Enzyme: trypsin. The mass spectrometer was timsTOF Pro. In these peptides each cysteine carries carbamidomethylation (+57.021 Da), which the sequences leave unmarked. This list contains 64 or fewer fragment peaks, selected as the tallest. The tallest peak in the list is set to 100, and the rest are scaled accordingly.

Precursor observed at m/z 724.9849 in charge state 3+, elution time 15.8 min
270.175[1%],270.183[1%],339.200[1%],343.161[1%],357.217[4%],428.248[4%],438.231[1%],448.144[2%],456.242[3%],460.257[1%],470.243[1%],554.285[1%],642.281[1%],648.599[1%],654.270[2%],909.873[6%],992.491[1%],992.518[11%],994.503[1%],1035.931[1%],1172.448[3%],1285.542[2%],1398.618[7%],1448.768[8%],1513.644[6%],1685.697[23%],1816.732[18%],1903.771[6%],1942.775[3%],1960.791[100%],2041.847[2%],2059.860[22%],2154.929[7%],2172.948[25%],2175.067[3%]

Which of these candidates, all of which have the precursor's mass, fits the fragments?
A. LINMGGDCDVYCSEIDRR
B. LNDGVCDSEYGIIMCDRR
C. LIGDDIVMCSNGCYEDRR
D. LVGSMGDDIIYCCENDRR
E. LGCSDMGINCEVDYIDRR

Pick D, LVGSMGDDIIYCCENDRR. Match counts for b and y ions: 1 for A, 2 for B, 1 for C, 11 for D and 1 for E.

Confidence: confident
Peak annotations:
270.183,b3+
339.200,b4-H2O+
357.217,b4+
470.243,b5-H2O+
642.281,b7-H2O+
654.270,y16+++
1172.448,y8+
1285.542,y9+
1398.618,y10+
1513.644,y11+
1685.697,y13+
1816.732,y14+
1903.771,y15+
1942.775,y16-H2O+
1960.791,y16+
2041.847,y17-H2O+
2059.860,y17+
2172.948,parent+